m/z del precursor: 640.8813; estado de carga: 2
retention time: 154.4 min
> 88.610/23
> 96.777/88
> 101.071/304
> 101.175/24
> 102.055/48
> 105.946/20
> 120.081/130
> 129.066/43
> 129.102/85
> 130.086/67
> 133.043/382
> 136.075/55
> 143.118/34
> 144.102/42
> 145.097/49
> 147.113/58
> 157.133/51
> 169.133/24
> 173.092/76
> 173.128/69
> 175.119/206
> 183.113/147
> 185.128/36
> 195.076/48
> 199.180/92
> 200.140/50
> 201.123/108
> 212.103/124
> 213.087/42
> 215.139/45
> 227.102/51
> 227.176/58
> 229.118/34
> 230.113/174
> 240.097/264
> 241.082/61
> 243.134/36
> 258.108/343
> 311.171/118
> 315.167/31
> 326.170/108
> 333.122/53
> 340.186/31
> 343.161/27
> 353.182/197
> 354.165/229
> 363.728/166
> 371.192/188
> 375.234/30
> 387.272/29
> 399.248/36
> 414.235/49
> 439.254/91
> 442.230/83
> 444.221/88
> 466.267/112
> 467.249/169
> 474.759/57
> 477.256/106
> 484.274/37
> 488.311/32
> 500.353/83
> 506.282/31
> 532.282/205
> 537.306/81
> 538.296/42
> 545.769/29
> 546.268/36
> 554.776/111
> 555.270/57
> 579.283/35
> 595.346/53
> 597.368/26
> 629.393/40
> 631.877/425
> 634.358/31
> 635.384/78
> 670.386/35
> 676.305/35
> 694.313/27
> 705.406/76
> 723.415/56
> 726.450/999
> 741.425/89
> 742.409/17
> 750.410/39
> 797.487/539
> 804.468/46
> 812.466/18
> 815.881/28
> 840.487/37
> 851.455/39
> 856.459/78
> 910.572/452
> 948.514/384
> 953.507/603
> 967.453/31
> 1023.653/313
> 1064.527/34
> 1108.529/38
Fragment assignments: 175.119 (y1 +R), 387.272 (y3 +IV), 500.353 (y4 +I), 629.393 (y5 +E), 726.450 (y6 +P), 363.728 (y6^2), 797.487 (y7 +A), 399.248 (y7^2), 910.572 (y8 +L), 1023.653 (y9 +I), 258.108 (b2 +QE), 371.192 (b3 +I), 484.274 (b4 +L), 240.097 (b2-H2O), 241.082 (b2-NH3), 353.182 (b3-H2O), 354.165 (b3-NH3), 466.267 (b4-H2O), 467.249 (b4-NH3), 537.306 (b5-H2O), 634.358 (b6-H2O), 101.071 (a1), 230.113 (a2), 631.877 (p-H2O^2), 157.133 (internal-LA-CO), 185.128 (internal-LA), 199.180 (internal-IL-CO), 215.139 (internal-EI-CO), 227.102 (internal-PE), 227.176 (internal-IL), 243.134 (internal-EI), 340.186 (internal-PEI), 102.055 (immonium E)
Best hit: QEILAPEIIVR (firm, 99%)
Matched intensity: 54% | Precursor neutral mass: 1279.748 Da | Order not fixed by the main ion series: Q1-E2, I9-V10

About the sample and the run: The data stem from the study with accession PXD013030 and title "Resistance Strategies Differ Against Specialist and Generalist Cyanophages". Recorded for this sample: organism: Synechococcus; treatment: cyanophage infection. For digestion, trypsin was used. Fragment spectra were generated by HCD and measured on Q Exactive.